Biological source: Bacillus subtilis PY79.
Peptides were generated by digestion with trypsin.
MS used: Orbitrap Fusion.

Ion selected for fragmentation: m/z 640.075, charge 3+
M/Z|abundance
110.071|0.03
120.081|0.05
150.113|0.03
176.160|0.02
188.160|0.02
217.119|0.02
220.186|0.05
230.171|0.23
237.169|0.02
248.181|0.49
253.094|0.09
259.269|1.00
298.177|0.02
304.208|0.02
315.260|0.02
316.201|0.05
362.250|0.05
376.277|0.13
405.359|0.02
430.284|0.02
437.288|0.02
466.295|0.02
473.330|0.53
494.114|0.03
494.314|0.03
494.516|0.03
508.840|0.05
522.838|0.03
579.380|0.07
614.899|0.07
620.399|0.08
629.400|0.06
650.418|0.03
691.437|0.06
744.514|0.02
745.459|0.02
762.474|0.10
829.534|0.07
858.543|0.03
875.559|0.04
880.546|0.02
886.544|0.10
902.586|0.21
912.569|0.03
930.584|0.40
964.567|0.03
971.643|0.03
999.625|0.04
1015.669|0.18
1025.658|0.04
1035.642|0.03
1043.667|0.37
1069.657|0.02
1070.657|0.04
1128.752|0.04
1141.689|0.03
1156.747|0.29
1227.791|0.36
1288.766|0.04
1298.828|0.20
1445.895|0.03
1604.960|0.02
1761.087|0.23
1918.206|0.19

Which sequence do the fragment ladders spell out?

The precursor, m/z 640.075 with charge state 3+, has neutral mass 1917.203 Da.

y series, read from the C-terminus, beginning at water plus a proton (19.018):
y1 376.277: +357.259 = K(+229.16)
y2 473.330: +97.053 = P
y3 620.399: +147.069 = F
y4 691.437: +71.038 = A
y5 762.474: +71.037 = A
y6 875.559: +113.085 = L/I
Delta mass, final y ion to intact peptide (MH+): 1042.65 = a stretch that the mass alone does not identify

The b series is read from the N-terminus and starts from a proton (1.007):
b? 829.534: +828.527 = a stretch that the mass alone does not identify
b? 930.584: +101.050 = T
b? 1043.667: +113.083 = L/I
b? 1156.747: +113.080 = L/I
b? 1227.791: +71.044 = A
b? 1298.828: +71.037 = A
b? 1445.895: +147.067 = F
Difference between MH+ less water and the last b ion: 454.30 = maybe K(+229.16) + P; order not shown

Reading, N- to C-terminus: <828.527>TLLAAFPK(tmt) (unresolved stretches are given as masses). I and L are not distinguished.

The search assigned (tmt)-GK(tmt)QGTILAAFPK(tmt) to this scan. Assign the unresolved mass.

828.527: (tmt)-GK(tmt)QG, 828.522 by calculation
Peptide mass: 1917.202 Da (calculated).

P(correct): 99%
Fragment annotation: 376.28 y1, 473.33 y2, 237.17 y2++, 620.40 y3, 691.44 y4, 762.47 y5, 875.56 y6, 829.53 b4, 930.58 b5, 1043.67 b6, 1156.75 b7, 1227.79 b8, 1298.83 b9, 1445.90 b10, 912.57 b5-H2O, 1025.66 b6-H2O, 744.51 a3, 902.59 a5, 1015.67 a6, 1128.75 a7, 1918.21 p, 120.08 immonium F, 230.17 intact tag